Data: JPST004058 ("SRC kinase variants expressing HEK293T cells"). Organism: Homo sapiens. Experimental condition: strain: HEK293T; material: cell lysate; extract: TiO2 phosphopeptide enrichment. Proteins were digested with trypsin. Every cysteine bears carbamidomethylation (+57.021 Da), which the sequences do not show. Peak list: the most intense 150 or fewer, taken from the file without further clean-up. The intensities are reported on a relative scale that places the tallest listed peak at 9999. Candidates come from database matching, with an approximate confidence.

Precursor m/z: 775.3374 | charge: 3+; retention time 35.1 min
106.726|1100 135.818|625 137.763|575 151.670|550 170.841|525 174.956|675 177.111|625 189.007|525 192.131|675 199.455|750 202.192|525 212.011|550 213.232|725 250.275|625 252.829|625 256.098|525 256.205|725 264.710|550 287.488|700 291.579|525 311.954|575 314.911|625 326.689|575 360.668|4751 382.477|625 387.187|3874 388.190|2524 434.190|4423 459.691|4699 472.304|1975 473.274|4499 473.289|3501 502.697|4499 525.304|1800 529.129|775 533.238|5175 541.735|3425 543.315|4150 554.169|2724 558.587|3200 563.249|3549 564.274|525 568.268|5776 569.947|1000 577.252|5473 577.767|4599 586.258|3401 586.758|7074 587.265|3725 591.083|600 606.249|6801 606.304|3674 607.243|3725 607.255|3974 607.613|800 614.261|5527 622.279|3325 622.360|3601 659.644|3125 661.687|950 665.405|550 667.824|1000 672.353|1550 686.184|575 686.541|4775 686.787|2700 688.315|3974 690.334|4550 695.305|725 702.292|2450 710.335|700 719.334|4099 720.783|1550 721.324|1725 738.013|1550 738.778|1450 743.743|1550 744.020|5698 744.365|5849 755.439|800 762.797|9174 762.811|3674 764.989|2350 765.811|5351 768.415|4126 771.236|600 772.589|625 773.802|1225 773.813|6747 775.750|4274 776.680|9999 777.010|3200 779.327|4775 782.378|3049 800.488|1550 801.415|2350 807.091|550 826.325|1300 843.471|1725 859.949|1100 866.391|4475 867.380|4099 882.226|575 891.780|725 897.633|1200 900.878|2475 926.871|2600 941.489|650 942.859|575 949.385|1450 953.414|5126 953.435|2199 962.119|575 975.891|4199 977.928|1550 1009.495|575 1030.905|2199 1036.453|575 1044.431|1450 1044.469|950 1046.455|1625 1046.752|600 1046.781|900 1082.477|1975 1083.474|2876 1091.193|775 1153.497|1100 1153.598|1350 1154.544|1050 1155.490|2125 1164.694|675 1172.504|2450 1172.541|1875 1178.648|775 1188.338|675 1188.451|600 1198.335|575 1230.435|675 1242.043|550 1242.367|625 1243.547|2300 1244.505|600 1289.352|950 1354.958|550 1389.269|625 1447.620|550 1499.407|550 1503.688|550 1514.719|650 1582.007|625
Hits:
#1 RAS(ph)PNLFSEAQY(ph)QEAPVEK: 0.99
Mass error: -0.8 ppm
Explained intensity: 20%
From protein: Centrosomal P4.1-associated protein (CPAP, Q9HC77)
Position in protein: 258-276
Species: Homo sapiens
Measured neutral mass: 2322.990 Da
Labelled peaks:
y5-H2O	525.304
b9^2+	541.735
y5	543.315
b10^2+	577.252
y9^2+	586.258
b5	606.249
b5 13C	607.255
y6	672.353
b6-NH3	702.292
b6	719.334
b12^2+	762.797
b7-H3PO4	768.415
b7	866.391
b15^2+	926.871
b8	953.414
b9	1082.477
b10	1153.497